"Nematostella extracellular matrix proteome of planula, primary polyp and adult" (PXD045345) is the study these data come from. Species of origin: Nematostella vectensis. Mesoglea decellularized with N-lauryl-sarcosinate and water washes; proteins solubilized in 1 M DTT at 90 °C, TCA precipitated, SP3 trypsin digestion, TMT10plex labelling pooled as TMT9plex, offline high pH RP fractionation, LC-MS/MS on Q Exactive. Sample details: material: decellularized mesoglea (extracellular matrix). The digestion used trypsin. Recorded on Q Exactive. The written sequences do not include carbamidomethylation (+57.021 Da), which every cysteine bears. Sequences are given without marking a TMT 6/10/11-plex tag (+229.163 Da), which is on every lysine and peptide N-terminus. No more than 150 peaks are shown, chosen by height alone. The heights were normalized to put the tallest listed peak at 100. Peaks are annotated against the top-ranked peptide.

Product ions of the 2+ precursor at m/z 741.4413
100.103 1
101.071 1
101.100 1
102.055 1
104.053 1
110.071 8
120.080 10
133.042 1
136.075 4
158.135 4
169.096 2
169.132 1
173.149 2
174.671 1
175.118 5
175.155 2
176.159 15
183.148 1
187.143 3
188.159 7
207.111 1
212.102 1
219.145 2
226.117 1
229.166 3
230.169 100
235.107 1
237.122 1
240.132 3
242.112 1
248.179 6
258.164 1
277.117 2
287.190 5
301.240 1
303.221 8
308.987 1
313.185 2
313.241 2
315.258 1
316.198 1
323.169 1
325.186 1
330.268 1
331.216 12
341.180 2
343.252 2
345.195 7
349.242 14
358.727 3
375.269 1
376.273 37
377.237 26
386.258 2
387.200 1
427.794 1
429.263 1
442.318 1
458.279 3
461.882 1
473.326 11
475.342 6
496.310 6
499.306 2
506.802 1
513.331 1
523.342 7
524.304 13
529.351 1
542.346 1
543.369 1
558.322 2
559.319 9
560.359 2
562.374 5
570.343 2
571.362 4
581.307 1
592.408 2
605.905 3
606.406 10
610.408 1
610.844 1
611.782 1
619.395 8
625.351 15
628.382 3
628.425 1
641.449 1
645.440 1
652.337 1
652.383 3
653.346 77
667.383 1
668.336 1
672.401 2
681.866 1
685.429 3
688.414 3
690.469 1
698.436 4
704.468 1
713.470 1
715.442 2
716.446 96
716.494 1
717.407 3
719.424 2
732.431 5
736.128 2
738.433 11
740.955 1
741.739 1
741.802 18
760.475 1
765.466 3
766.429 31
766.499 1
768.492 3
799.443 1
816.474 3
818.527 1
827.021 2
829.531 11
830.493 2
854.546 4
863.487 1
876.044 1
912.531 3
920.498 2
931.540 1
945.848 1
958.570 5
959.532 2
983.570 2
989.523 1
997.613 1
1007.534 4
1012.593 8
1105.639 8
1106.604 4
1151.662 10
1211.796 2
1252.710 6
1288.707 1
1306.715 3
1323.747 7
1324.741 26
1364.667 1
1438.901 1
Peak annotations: 376.273 -> y(1) +K, 475.342 -> y(2) +V, 562.374 -> y(3) +S, 619.395 -> y(4) +G, 716.446 -> y(5) +P, 358.727 -> y(5)^2, 829.531 -> y(6) +I, 958.570 -> y(7) +E, 1105.639 -> y(8) +F, 377.237 -> b(1) +F, 524.304 -> b(2) +F, 653.346 -> b(3) +E, 766.429 -> b(4) +I, 863.487 -> b(5) +P, 920.498 -> b(6) +G, 1007.534 -> b(7) +S, 1106.604 -> b(8) +V, 698.436 -> y(5)-H2O, 989.523 -> b(7)-H2O, 349.242 -> a(1), 496.310 -> a(2), 625.351 -> a(3), 738.433 -> a(4), 732.431 -> parent-H2O^2, 242.112 -> internal PGS, 277.117 -> internal FE, 341.180 -> internal PGSV, 102.055 -> imm E, 120.080 -> imm F, 230.169 -> whole tag
Hits:
  FFEIPGSVK	0.99
Theoretical neutral mass: 1480.8695 Da | Intensity explained: 59% | Bond coverage: 8 of 8 | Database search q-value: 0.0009 | Residues whose order the peaks leave open: none